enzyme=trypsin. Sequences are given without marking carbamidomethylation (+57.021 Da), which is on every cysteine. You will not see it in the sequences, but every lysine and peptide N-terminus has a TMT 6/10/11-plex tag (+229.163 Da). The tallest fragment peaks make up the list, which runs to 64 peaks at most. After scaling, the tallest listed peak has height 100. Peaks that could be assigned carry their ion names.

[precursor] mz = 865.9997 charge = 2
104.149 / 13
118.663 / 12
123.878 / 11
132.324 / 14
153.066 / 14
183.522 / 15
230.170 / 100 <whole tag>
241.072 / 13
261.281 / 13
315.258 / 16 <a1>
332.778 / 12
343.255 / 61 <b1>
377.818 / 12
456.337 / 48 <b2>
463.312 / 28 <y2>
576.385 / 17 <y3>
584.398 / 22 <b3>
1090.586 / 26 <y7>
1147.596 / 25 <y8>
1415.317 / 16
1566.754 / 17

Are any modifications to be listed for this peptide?
No, there is none to report.

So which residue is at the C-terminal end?
The residue is lysine (K).

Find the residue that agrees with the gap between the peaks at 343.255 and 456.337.
Here the gap is 113.082, a match for leucine or isoleucine (L/I) with its residue mass of 113.084.

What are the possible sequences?
#1 ILQGPCEQISK | 0.99

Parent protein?
Ras association domain-containing protein 2 (RASSF2, P50749), residues 246 to 256.

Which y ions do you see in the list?
y2, y3, y7 and y8.

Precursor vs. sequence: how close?
That is an error of +2.7 ppm, since the calculated m/z is 865.9974.

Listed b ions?
b1, b2 and b3.